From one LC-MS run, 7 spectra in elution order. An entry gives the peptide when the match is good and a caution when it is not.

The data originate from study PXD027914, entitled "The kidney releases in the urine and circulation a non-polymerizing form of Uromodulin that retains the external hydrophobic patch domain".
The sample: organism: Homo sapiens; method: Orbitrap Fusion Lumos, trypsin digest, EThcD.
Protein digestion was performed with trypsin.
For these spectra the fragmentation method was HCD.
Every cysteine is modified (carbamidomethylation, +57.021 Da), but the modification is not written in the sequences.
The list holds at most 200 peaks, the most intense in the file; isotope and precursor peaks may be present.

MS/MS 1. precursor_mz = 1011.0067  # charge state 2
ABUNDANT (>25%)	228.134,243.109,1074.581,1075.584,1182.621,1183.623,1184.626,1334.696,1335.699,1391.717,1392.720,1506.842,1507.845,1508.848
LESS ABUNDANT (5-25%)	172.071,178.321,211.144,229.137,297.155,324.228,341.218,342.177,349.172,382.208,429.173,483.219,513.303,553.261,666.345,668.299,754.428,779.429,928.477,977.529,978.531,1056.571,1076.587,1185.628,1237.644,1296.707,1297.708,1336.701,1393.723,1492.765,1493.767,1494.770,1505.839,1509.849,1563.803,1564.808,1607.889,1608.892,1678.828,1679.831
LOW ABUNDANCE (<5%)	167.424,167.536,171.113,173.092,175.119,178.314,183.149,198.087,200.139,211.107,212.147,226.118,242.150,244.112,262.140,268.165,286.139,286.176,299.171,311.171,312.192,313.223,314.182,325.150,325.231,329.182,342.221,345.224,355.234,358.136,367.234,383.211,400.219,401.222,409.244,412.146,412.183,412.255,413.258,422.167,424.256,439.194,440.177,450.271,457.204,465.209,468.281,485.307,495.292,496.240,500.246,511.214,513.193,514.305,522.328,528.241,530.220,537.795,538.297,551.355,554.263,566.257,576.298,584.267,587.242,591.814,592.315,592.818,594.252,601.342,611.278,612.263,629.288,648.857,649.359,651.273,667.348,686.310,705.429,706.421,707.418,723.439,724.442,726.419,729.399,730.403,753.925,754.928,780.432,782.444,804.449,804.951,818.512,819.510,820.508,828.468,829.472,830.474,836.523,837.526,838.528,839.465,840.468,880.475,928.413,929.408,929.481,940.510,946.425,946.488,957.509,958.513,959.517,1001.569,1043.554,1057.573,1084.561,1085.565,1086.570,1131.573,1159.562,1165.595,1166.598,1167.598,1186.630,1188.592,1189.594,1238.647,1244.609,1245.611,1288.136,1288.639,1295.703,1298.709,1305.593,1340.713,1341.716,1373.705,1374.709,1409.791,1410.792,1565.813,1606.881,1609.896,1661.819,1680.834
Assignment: GNAVDATGPYPPTLLGFSDK at M+1
Confidence: almost certain, 99%
Share of listed intensity explained: 42%
Labelled peaks: 262.140 -> y(2), 349.172 -> y(3), 496.240 -> y(4), 553.261 -> y(5), 666.345 -> y(6), 779.429 -> y(7), 880.475 -> y(8), 977.529 -> y(9), 1074.581 -> y(10), 537.795 -> y(10)^2+, 1237.644 -> y(11), 1334.696 -> y(12), 1391.717 -> y(13), 1492.765 -> y(14), 1563.803 -> y(15), 1678.828 -> y(16), 172.071 -> b(2), 243.109 -> b(3), 342.177 -> b(4), 457.204 -> b(5), 528.241 -> b(6), 629.288 -> b(7), 686.310 -> b(8), 946.425 -> b(10), 1056.571 -> y(10)-H2O, 1373.705 -> y(13)-H2O, 325.150 -> b(4)-NH3, 439.194 -> b(5)-H2O, 440.177 -> b(5)-NH3, 511.214 -> b(6)-NH3, 611.278 -> b(7)-H2O, 612.263 -> b(7)-NH3, 668.299 -> b(8)-H2O, 928.413 -> b(10)-H2O, 314.182 -> a(4), 500.246 -> a(6), 286.139 -> int AVD, 312.192 -> int PTL, 409.244 -> int PPTL, 522.328 -> int PPTLL, 244.112 -> b(3) isotope, 538.297 -> y(10)^2+ isotope, 554.263 -> y(5) isotope, 667.348 -> y(6) isotope, 780.432 -> y(7) isotope, 929.408 -> b(10)-H2O isotope, 978.531 -> y(9) isotope, 1057.573 -> y(10)-H2O isotope, 1075.584 -> y(10) isotope, 1076.587 -> y(10) 2nd isotope, 1238.647 -> y(11) isotope, 1335.699 -> y(12) isotope, 1336.701 -> y(12) 2nd isotope, 1374.709 -> y(13)-H2O isotope, 1392.720 -> y(13) isotope, 1393.723 -> y(13) 2nd isotope, 1493.767 -> y(14) isotope, 1494.770 -> y(14) 2nd isotope, 1564.808 -> y(15) isotope, 1565.813 -> y(15) 2nd isotope, 1679.831 -> y(16) isotope, 1680.834 -> y(16) 2nd isotope

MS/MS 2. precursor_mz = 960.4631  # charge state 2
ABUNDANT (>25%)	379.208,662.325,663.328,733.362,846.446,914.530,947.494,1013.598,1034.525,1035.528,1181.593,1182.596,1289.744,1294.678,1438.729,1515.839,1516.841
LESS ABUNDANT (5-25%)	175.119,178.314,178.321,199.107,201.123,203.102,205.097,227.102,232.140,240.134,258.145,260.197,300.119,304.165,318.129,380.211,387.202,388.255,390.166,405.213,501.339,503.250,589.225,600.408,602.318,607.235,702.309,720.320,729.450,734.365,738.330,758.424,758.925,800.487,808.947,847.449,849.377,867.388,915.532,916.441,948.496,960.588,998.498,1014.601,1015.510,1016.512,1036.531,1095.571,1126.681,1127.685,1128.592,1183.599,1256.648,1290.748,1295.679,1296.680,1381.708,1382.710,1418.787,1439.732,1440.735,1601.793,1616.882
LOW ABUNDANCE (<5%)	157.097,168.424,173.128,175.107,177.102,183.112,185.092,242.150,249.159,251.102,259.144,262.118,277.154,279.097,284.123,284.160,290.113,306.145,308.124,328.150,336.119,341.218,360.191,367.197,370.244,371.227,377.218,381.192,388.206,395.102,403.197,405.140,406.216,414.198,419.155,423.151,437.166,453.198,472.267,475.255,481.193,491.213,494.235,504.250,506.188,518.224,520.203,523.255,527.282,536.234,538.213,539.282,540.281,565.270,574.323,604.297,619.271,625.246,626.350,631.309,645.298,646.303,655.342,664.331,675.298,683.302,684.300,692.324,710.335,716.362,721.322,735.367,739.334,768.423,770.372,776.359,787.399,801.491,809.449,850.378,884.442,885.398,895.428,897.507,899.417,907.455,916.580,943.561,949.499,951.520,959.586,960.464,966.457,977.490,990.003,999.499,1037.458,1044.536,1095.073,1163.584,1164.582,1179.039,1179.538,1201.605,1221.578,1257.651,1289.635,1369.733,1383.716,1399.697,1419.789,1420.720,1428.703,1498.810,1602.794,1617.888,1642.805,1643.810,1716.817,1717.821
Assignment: TTDYGSLFSTLAPADFGR at M+1
Confidence: about even, 50%
Could also be: TTDYGSLFSTIAPADFGR at M+1 - about even, 50%
The I/L forms fit the peaks equally well.
Labelled peaks, taking the likeliest candidate: 175.119 -> y(1), 232.140 -> y(2), 379.208 -> y(3), 494.235 -> y(4), 565.270 -> y(5), 662.325 -> y(6), 733.362 -> y(7), 846.446 -> y(8), 947.494 -> y(9), 1034.525 -> y(10), 1181.593 -> y(11), 1294.678 -> y(12), 1381.708 -> y(13), 1438.729 -> y(14), 1601.793 -> y(15), 1716.817 -> y(16), 203.102 -> b(2), 318.129 -> b(3), 481.193 -> b(4), 538.213 -> b(5), 625.246 -> b(6), 738.330 -> b(7), 885.398 -> b(8), 645.298 -> y(6)-NH3, 1163.584 -> y(11)-H2O, 1420.720 -> y(14)-H2O, 185.092 -> b(2)-H2O, 300.119 -> b(3)-H2O, 520.203 -> b(5)-H2O, 607.235 -> b(6)-H2O, 720.320 -> b(7)-H2O, 867.388 -> b(8)-H2O, 175.107 -> a(2), 453.198 -> a(4), 710.335 -> a(7), 173.128 -> int SL-CO, 177.102 -> int FG-CO, 183.112 -> int SL-H2O, 201.123 -> int SL, 205.097 -> int FG, 240.134 -> int APA, 251.102 -> int DY-CO, 258.145 -> int GSL, 279.097 -> int DY, 284.123 -> int PAD, 290.113 -> int YGS-H2O, 308.124 -> int YGS, 336.119 -> int DYG, 405.213 -> int GSLF, 423.151 -> int DYGS, 437.166 -> int TDYG, 380.211 -> y(3) isotope, 406.216 -> int GSLF isotope, 646.303 -> y(6)-NH3 isotope, 663.328 -> y(6) isotope, 664.331 -> y(6) 2nd isotope, 721.322 -> b(7)-H2O isotope, 734.365 -> y(7) isotope, 735.367 -> y(7) 2nd isotope, 739.334 -> b(7) isotope, 847.449 -> y(8) isotope, 948.496 -> y(9) isotope, 949.499 -> y(9) 2nd isotope, 1035.528 -> y(10) isotope, 1036.531 -> y(10) 2nd isotope, 1164.582 -> y(11)-H2O isotope, 1182.596 -> y(11) isotope, 1183.599 -> y(11) 2nd isotope, 1295.679 -> y(12) isotope, 1296.680 -> y(12) 2nd isotope, 1382.710 -> y(13) isotope, 1383.716 -> y(13) 2nd isotope, 1439.732 -> y(14) isotope, 1440.735 -> y(14) 2nd isotope, 1602.794 -> y(15) isotope, 1717.821 -> y(16) isotope

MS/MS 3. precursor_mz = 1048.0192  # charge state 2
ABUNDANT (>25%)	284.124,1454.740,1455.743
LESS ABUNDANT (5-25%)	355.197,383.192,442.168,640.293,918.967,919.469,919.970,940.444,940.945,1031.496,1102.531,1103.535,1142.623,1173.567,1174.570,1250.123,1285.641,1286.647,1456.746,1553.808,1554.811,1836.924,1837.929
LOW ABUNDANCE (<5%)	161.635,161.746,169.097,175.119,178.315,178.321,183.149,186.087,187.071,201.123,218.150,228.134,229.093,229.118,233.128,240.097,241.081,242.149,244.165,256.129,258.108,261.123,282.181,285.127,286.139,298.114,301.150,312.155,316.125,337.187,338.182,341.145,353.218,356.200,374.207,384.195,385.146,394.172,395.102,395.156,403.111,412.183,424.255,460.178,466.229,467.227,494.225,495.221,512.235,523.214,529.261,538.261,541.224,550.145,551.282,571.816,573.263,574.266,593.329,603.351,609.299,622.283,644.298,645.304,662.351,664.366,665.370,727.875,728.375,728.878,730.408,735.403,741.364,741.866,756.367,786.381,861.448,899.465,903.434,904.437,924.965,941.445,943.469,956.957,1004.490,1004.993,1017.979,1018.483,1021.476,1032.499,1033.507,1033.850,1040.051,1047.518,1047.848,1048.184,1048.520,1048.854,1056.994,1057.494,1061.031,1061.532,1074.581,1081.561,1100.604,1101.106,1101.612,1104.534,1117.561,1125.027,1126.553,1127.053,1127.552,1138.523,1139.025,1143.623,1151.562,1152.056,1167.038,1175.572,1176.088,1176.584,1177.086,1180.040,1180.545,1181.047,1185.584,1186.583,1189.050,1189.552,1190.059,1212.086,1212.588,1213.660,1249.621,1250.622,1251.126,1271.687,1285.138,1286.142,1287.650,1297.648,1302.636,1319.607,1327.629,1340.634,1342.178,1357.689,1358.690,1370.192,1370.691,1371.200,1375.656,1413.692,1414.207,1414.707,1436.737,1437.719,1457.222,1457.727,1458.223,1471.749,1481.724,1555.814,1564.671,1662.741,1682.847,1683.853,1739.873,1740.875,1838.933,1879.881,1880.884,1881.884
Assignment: EQPGEVPALAAQFFAAEYR at M+1
Confidence: almost certain, 99%
Share of listed intensity explained: 61%
Labelled peaks: 175.119 -> y(1), 338.182 -> y(2), 467.227 -> y(3), 538.261 -> y(4), 609.299 -> y(5), 756.367 -> y(6), 903.434 -> y(7), 1031.496 -> y(8), 1102.531 -> y(9), 1173.567 -> y(10), 1357.689 -> y(12), 1454.740 -> y(13), 727.875 -> y(13)^2+, 1553.808 -> y(14), 1682.847 -> y(15), 1739.873 -> y(16), 1836.924 -> y(17), 918.967 -> y(17)^2+, 258.108 -> b(2), 412.183 -> b(4), 541.224 -> b(5), 640.293 -> b(6), 1436.737 -> y(13)-H2O, 1437.719 -> y(13)-NH3, 240.097 -> b(2)-H2O, 241.081 -> b(2)-NH3, 394.172 -> b(4)-H2O, 395.156 -> b(4)-NH3, 523.214 -> b(5)-H2O, 622.283 -> b(6)-H2O, 1047.518 -> precursor^2+, 169.097 -> int PA, 187.071 -> int GE, 201.123 -> int EV-CO, 229.118 -> int EV, 282.181 -> int PAL, 284.124 -> int PGE, 286.139 -> int GEV, 353.218 -> int PALA, 383.192 -> int PGEV, 424.255 -> int PALAA, 551.282 -> int PGEVPA, 285.127 -> int PGE isotope, 384.195 -> int PGEV isotope, 728.375 -> y(13)^2+ isotope, 728.878 -> y(13)^2+ 2nd isotope, 904.437 -> y(7) isotope, 919.469 -> y(17)^2+ isotope, 919.970 -> y(17)^2+ 2nd isotope, 1032.499 -> y(8) isotope, 1033.507 -> y(8) 2nd isotope, 1103.535 -> y(9) isotope, 1104.534 -> y(9) 2nd isotope, 1174.570 -> y(10) isotope, 1175.572 -> y(10) 2nd isotope, 1358.690 -> y(12) isotope, 1455.743 -> y(13) isotope, 1456.746 -> y(13) 2nd isotope, 1554.811 -> y(14) isotope, 1555.814 -> y(14) 2nd isotope, 1683.853 -> y(15) isotope, 1740.875 -> y(16) isotope, 1837.929 -> y(17) isotope, 1838.933 -> y(17) 2nd isotope

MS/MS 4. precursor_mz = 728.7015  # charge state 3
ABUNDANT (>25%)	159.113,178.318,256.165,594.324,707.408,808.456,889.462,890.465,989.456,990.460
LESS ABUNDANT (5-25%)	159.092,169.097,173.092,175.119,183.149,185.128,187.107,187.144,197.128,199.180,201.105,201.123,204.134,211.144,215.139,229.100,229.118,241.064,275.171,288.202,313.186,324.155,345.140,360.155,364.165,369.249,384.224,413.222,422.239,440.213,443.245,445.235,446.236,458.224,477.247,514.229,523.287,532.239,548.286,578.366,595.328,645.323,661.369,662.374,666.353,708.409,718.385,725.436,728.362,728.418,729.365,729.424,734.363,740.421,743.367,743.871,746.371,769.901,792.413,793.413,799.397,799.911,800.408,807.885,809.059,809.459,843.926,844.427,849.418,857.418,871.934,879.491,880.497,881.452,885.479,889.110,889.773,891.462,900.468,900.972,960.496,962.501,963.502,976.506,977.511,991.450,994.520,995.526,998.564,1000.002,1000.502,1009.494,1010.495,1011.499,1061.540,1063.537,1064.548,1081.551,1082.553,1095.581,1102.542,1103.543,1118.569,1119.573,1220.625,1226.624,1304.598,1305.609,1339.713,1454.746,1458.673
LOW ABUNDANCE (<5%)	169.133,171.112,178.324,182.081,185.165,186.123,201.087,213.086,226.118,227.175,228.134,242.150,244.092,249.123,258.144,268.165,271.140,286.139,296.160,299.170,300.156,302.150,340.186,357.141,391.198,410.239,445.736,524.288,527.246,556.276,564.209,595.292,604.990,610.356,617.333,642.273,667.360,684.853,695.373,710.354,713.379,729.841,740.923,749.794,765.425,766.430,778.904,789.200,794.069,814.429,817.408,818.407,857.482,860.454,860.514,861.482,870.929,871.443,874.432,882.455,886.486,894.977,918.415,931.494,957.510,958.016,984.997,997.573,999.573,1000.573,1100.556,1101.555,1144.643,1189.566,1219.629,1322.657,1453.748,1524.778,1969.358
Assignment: APDFTLTAGDLSDATLATFAGK at M+1
Confidence: almost certain, 99%
Share of listed intensity explained: 32%
Labelled peaks: 204.134 -> y(2), 275.171 -> y(3), 422.239 -> y(4), 523.287 -> y(5), 594.324 -> y(6), 707.408 -> y(7), 808.456 -> y(8), 879.491 -> y(9), 994.520 -> y(10), 1081.551 -> y(11), 169.097 -> b(2), 532.239 -> b(5), 645.323 -> b(6), 746.371 -> b(7), 817.408 -> b(8), 874.432 -> b(9), 989.456 -> b(10), 1102.542 -> b(11), 1189.566 -> b(12), 1304.598 -> b(13), 186.123 -> y(2)-H2O, 187.107 -> y(2)-NH3, 258.144 -> y(3)-NH3, 861.482 -> y(9)-H2O, 976.506 -> y(10)-H2O, 1063.537 -> y(11)-H2O, 710.354 -> y(15)-H2O^2+, 514.229 -> b(5)-H2O, 799.397 -> b(8)-H2O, 1458.673 -> b(15)-H2O, 617.333 -> a(6), 728.362 -> precursor^3+, 244.092 -> int AGD, 286.139 -> int GDL, 345.140 -> int TAGD, 360.155 -> int PDF, 391.198 -> int ATFA, 524.288 -> y(5) isotope, 595.328 -> y(6) isotope, 708.409 -> y(7) isotope, 800.408 -> b(8)-H2O isotope, 809.459 -> y(8) isotope, 818.407 -> b(8) isotope, 880.497 -> y(9) isotope, 977.511 -> y(10)-H2O isotope, 990.460 -> b(10) isotope, 995.526 -> y(10) isotope, 1064.548 -> y(11)-H2O isotope, 1082.553 -> y(11) isotope, 1103.543 -> b(11) isotope, 1305.609 -> b(13) isotope

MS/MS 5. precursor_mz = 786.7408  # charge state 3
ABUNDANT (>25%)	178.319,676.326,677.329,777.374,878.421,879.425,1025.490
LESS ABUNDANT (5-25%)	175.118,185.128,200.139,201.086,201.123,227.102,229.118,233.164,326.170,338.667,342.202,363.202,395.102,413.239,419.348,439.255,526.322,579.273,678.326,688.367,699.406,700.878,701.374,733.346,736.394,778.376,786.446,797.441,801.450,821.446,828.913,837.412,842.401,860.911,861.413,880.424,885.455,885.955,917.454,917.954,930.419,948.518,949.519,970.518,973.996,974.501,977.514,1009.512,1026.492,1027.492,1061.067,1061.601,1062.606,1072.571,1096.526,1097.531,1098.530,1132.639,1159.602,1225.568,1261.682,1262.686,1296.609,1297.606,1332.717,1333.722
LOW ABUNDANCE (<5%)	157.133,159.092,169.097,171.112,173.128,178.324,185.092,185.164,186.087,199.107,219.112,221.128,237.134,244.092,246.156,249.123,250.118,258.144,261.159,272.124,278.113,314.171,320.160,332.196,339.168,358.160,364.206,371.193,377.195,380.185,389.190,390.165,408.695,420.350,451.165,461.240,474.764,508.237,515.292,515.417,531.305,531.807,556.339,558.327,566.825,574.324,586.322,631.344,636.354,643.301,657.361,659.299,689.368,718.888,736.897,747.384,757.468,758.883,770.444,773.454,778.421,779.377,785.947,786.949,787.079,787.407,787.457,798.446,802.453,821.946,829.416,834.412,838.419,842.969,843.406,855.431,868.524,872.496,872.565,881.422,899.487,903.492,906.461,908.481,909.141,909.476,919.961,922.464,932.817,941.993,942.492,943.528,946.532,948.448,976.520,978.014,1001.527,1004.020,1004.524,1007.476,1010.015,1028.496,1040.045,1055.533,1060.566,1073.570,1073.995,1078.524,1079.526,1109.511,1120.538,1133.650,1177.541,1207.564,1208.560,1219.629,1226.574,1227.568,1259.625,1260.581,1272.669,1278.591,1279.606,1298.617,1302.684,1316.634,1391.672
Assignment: AKYPEVIFLAEAFTTPAMMAR at M+1
Confidence: almost certain, 99%
Share of listed intensity explained: 59%
Labelled peaks: 175.118 -> y(1), 246.156 -> y(2), 377.195 -> y(3), 508.237 -> y(4), 579.273 -> y(5), 676.326 -> y(6), 338.667 -> y(6)^2+, 777.374 -> y(7), 389.190 -> y(7)^2+, 878.421 -> y(8), 1025.490 -> y(9), 1096.526 -> y(10), 1225.568 -> y(11), 1296.609 -> y(12), 200.139 -> b(2), 363.202 -> b(3), 688.367 -> b(6), 801.450 -> b(7), 948.518 -> b(8), 474.764 -> b(8)^2+, 1061.601 -> b(9), 531.305 -> b(9)^2+, 1132.639 -> b(10), 566.825 -> b(10)^2+, 1261.682 -> b(11), 631.344 -> b(11)^2+, 1332.717 -> b(12), 659.299 -> y(6)-NH3, 380.185 -> y(7)-H2O^2+, 1007.476 -> y(9)-H2O, 1078.524 -> y(10)-H2O, 1207.564 -> y(11)-H2O, 1278.591 -> y(12)-H2O, 1391.672 -> y(13)-H2O, 773.454 -> a(7), 157.133 -> int LA-CO, 169.097 -> int PA, 171.112 -> int TP-CO, 185.128 -> int LA, 199.107 -> int TP, 201.086 -> int AE, 201.123 -> int EV-CO, 219.112 -> int AF, 221.128 -> int FT-CO, 227.102 -> int PE, 229.118 -> int EV, 233.164 -> int IF-CO, 249.123 -> int FT, 261.159 -> int IF, 272.124 -> int AEA, 314.171 -> int LAE, 320.160 -> int AFT, 326.170 -> int PEV, 332.196 -> int FLA, 342.202 -> int EVI, 371.193 -> int TTPA, 390.165 -> int YPE, 439.255 -> int PEVI, 461.240 -> int FLAE, 586.322 -> int PEVIF, 699.406 -> int PEVIFL, 339.168 -> y(6)^2+ isotope, 364.206 -> b(3) isotope, 531.807 -> b(9)^2+ isotope, 677.329 -> y(6) isotope, 678.326 -> y(6) 2nd isotope, 689.368 -> b(6) isotope, 778.376 -> y(7) isotope, 779.377 -> y(7) 2nd isotope, 802.453 -> b(7) isotope, 879.425 -> y(8) isotope, 880.424 -> y(8) 2nd isotope, 881.422 -> y(8) 3rd isotope, 949.519 -> b(8) isotope, 1026.492 -> y(9) isotope, 1027.492 -> y(9) 2nd isotope, 1028.496 -> y(9) 3rd isotope, 1062.606 -> b(9) isotope, 1079.526 -> y(10)-H2O isotope, 1097.531 -> y(10) isotope, 1098.530 -> y(10) 2nd isotope, 1133.650 -> b(10) isotope, 1208.560 -> y(11)-H2O isotope, 1226.574 -> y(11) isotope, 1227.568 -> y(11) 2nd isotope, 1262.686 -> b(11) isotope, 1297.606 -> y(12) isotope, 1298.617 -> y(12) 2nd isotope, 1333.722 -> b(12) isotope

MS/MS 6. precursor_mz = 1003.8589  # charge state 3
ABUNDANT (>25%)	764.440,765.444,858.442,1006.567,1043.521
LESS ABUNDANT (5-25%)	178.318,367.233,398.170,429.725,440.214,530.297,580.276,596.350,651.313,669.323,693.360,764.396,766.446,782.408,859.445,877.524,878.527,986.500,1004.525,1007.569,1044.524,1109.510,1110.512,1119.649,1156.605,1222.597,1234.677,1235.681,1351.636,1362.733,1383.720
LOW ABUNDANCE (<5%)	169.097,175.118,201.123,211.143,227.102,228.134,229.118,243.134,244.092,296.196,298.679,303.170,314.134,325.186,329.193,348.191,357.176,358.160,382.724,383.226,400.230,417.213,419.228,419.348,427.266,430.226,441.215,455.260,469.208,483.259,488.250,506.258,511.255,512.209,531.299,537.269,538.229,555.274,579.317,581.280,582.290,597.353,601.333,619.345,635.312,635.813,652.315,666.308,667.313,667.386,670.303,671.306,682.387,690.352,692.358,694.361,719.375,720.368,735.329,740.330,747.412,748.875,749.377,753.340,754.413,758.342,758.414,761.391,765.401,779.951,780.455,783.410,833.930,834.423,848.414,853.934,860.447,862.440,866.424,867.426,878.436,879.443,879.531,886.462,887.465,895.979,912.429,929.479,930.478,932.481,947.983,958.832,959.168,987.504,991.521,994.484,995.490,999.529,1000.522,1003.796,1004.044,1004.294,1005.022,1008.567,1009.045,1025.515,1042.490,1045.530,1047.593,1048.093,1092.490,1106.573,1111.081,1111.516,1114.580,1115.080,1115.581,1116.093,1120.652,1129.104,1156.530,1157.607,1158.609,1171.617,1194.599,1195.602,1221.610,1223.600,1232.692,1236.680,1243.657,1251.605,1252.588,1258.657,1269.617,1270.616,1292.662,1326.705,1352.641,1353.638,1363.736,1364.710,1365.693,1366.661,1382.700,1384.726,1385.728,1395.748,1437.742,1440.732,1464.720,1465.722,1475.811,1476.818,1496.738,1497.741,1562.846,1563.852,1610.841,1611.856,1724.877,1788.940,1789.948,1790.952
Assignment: IAYYASLPINDPESLQDIELPAPVAGPR
Confidence: almost certain, 99%
Share of listed intensity explained: 48%
Labelled peaks: 175.118 -> y(1), 329.193 -> y(3), 400.230 -> y(4), 596.350 -> y(6), 298.679 -> y(6)^2+, 667.386 -> y(7), 764.440 -> y(8), 382.724 -> y(8)^2+, 877.524 -> y(9), 1006.567 -> y(10), 1119.649 -> y(11), 1234.677 -> y(12), 1362.733 -> y(13), 1475.811 -> y(14), 1562.846 -> y(15), 1788.940 -> y(17), 1114.580 -> y(21)^2+, 348.191 -> b(3), 511.255 -> b(4), 582.290 -> b(5), 669.323 -> b(6), 782.408 -> b(7), 1221.610 -> b(11), 747.412 -> y(8)-NH3, 886.462 -> y(17)-NH3^2+, 651.313 -> b(6)-H2O, 764.396 -> b(7)-H2O, 483.259 -> a(4), 754.413 -> a(7), 169.097 -> int PA, 201.123 -> int SL, 211.143 -> int LP, 227.102 -> int PE, 228.134 -> int IN, 229.118 -> int DI, 243.134 -> int IE, 244.092 -> int QD, 314.134 -> int PES, 325.186 -> int PIN, 357.176 -> int LQD, 358.160 -> int DIE, 398.170 -> int AYY, 440.214 -> int PIND, 469.208 -> int AYYA, 537.269 -> int PINDP, 555.274 -> int PESLQ, 666.308 -> int PINDPE, 670.303 -> int PESLQD, 383.226 -> y(8)^2+ isotope, 441.215 -> int PIND isotope, 597.353 -> y(6) isotope, 652.315 -> b(6)-H2O isotope, 667.313 -> int PINDPE isotope, 671.306 -> int PESLQD isotope, 765.401 -> b(7)-H2O isotope, 765.444 -> y(8) isotope, 766.446 -> y(8) 2nd isotope, 783.410 -> b(7) isotope, 878.527 -> y(9) isotope, 879.531 -> y(9) 2nd isotope, 1007.569 -> y(10) isotope, 1008.567 -> y(10) 2nd isotope, 1115.080 -> y(21)^2+ isotope, 1115.581 -> y(21)^2+ 2nd isotope, 1120.652 -> y(11) isotope, 1235.681 -> y(12) isotope, 1236.680 -> y(12) 2nd isotope, 1363.736 -> y(13) isotope, 1476.818 -> y(14) isotope, 1563.852 -> y(15) isotope, 1789.948 -> y(17) isotope, 1790.952 -> y(17) 2nd isotope

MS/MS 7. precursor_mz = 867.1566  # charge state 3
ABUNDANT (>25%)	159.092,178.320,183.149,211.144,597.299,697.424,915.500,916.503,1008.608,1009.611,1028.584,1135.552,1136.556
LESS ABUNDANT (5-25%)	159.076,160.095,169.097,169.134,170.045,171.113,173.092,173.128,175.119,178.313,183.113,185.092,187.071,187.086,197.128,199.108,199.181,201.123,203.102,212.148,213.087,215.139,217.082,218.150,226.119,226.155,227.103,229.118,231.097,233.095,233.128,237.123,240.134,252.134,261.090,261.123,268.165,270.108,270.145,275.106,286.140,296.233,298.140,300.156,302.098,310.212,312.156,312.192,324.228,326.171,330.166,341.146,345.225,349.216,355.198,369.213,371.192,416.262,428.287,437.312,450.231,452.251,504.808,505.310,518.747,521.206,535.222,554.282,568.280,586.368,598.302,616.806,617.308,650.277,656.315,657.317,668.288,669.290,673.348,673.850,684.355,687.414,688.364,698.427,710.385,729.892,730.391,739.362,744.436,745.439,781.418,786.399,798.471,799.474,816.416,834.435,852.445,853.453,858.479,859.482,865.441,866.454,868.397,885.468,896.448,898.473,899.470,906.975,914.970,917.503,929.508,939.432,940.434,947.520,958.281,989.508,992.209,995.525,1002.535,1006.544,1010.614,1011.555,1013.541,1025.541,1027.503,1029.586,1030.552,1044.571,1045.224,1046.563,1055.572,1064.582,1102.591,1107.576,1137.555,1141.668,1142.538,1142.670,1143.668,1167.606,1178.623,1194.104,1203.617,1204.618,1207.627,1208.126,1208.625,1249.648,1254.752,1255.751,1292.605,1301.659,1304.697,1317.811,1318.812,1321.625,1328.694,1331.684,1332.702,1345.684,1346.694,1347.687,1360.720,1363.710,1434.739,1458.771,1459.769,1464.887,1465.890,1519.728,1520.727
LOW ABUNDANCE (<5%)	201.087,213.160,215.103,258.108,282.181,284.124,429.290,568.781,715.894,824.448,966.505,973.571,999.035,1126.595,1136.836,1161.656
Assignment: NSGFHLPDAPVPLILLGNGTGLAGLR
Confidence: highly likely, 90%
Share of listed intensity explained: 35%
Labelled peaks: 175.119 -> y(1), 345.225 -> y(3), 416.262 -> y(4), 586.368 -> y(6), 687.414 -> y(7), 744.436 -> y(8), 858.479 -> y(9), 915.500 -> y(10), 1028.584 -> y(11), 1141.668 -> y(12), 1254.752 -> y(13), 1464.887 -> y(15), 656.315 -> b(6), 939.432 -> b(9), 518.747 -> b(10)^2+, 1135.552 -> b(11), 568.280 -> b(11)^2+, 616.806 -> b(12)^2+, 1345.684 -> b(13), 673.348 -> b(13)^2+, 1458.771 -> b(14), 729.892 -> b(14)^2+, 898.473 -> y(10)-NH3, 1011.555 -> y(11)-NH3, 999.035 -> b(20)-NH3^2+, 268.165 -> int APV, 284.124 -> int PDA, 310.212 -> int VPL, 324.228 -> int PLI, 326.171 -> int LPD, 437.312 -> int PLIL, 568.781 -> b(11)^2+ isotope, 617.308 -> b(12)^2+ isotope, 657.317 -> b(6) isotope, 673.850 -> b(13)^2+ isotope, 730.391 -> b(14)^2+ isotope, 745.439 -> y(8) isotope, 859.482 -> y(9) isotope, 899.470 -> y(10)-NH3 isotope, 916.503 -> y(10) isotope, 917.503 -> y(10) 2nd isotope, 940.434 -> b(9) isotope, 1029.586 -> y(11) isotope, 1136.556 -> b(11) isotope, 1137.555 -> b(11) 2nd isotope, 1142.670 -> y(12) isotope, 1143.668 -> y(12) 2nd isotope, 1255.751 -> y(13) isotope, 1346.694 -> b(13) isotope, 1347.687 -> b(13) 2nd isotope, 1459.769 -> b(14) isotope, 1465.890 -> y(15) isotope